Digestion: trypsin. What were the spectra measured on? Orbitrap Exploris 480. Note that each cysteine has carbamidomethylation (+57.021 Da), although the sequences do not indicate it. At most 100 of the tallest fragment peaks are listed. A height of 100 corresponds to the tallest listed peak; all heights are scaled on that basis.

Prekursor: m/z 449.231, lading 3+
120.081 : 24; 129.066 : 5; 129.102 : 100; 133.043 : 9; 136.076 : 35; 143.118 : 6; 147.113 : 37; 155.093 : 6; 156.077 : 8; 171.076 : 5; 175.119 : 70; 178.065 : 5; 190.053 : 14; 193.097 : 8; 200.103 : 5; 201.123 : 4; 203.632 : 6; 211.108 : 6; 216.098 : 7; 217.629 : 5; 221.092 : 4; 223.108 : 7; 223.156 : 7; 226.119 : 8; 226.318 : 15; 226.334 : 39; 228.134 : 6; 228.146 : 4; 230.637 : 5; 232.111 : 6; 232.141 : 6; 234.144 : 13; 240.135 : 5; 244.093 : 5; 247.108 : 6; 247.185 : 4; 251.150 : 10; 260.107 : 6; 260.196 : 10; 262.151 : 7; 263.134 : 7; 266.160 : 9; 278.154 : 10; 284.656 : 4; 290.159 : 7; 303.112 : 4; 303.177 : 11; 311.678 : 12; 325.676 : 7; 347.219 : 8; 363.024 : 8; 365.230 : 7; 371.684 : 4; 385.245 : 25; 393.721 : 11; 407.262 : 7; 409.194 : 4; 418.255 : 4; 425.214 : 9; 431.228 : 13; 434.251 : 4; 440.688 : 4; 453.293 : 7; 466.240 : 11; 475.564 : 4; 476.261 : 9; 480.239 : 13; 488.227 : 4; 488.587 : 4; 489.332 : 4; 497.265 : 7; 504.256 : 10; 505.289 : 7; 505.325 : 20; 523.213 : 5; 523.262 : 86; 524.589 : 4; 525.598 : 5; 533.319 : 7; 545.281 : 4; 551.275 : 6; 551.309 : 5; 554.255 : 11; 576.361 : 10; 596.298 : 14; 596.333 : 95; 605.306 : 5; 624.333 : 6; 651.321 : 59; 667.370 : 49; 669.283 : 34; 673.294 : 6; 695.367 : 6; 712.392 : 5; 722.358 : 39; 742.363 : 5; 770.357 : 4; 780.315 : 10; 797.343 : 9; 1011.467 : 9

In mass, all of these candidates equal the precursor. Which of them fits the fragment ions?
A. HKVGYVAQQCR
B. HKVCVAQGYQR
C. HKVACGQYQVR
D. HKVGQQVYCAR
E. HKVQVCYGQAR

The answer is HKVCVAQGYQR, option B. Number of matched b and y ions: 4 for A, 11 for B, 4 for C, 3 for D and 4 for E.

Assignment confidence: near certain
Matched peaks: 596.333 is a5 | 523.262 is y4 | 175.119 is y1 | 651.321 is y5 | 667.370 is a6 | 722.358 is y6 | 136.076 is Y immonium | 596.298 is y10-NH3^2+ | 466.240 is y3 | 303.177 is y2 | 266.160 is b2 | 133.043 is C(cam) immonium | 347.219 is b3-H2O | 365.230 is b3 | 263.134 is b4^2+ | 695.367 is b6 | 624.333 is b5